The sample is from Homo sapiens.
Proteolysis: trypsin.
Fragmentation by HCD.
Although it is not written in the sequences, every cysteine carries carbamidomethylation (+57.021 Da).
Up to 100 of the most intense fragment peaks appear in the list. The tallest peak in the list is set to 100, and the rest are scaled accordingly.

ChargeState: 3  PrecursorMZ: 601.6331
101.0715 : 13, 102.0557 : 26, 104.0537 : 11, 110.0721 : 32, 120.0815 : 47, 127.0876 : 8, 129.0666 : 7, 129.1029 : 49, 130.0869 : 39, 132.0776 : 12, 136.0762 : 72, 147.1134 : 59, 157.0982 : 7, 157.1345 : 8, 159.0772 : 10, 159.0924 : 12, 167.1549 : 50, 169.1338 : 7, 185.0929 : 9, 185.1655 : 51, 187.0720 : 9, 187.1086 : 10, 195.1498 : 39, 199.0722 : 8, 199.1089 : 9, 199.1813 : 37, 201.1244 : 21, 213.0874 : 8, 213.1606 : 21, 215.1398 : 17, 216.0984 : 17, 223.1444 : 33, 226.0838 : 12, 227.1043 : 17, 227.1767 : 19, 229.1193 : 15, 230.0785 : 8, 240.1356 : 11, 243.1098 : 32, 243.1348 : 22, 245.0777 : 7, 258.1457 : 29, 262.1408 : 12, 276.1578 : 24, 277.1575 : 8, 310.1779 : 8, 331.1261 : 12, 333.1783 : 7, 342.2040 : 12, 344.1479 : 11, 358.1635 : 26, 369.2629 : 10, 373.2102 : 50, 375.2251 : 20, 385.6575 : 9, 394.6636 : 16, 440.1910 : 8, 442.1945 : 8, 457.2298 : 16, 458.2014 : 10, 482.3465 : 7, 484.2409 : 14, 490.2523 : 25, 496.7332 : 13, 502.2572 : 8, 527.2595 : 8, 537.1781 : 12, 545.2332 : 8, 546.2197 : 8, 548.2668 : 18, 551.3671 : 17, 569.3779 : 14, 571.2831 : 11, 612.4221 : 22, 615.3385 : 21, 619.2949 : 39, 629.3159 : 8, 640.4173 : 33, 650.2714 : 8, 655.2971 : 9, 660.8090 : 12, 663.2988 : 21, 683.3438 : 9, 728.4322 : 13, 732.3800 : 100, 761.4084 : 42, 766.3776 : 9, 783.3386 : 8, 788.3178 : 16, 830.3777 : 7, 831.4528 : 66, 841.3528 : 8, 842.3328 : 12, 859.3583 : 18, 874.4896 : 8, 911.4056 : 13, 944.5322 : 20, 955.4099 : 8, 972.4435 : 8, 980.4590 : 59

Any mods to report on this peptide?
The answer is no.

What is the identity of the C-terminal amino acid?
The residue is lysine (K).

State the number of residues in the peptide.
16 residues in total.

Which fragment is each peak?
y1 = 147.11, y2 = 276.16, y3 = 375.23, y4 = 490.25, y5 = 619.29, y6 = 732.38, y7 = 831.45, y8 = 944.53, b2 = 243.11, b4 = 458.20, b5 = 545.23, b7 = 788.32, b8 = 859.36, b9 = 972.44, y1-H2O = 129.10, y1-NH3 = 130.09, y2-H2O = 258.15, b2-NH3 = 226.08, b4-H2O = 440.19, b8-H2O = 841.35, b8-NH3 = 842.33, b9-NH3 = 955.41, int. SQD = 331.13, int. VLE = 342.20, int. EDV = 344.15, int. LED = 358.16, int. VLED = 457.23, immonium Q = 101.07, immonium E = 102.06

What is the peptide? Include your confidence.
#1 NQSQSQDALVLEDVEK - almost certain

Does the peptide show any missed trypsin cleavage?
Missed sites: 0.

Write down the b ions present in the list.
b2, b4, b5, b7, b8 and b9.

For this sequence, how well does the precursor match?
Calculated m/z 601.6304 implies an error of +4.5 ppm.